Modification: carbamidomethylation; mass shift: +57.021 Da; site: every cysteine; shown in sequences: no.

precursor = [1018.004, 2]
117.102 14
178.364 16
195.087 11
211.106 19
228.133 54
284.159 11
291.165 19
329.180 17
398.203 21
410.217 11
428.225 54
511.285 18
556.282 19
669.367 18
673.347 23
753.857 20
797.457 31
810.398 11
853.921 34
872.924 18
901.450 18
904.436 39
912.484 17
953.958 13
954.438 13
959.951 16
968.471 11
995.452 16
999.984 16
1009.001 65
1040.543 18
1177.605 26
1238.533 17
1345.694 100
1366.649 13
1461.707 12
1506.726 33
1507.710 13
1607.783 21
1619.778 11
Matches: unidentified

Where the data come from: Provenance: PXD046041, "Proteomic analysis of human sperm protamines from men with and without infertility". The sample was taken from Homo sapiens. The sample: material: sperm; extract: acid-extracted protamines, gel bands of protamine 1 and 2. Digestion of the proteins employed trypsin. MS/MS acquired on Orbitrap Fusion Lumos.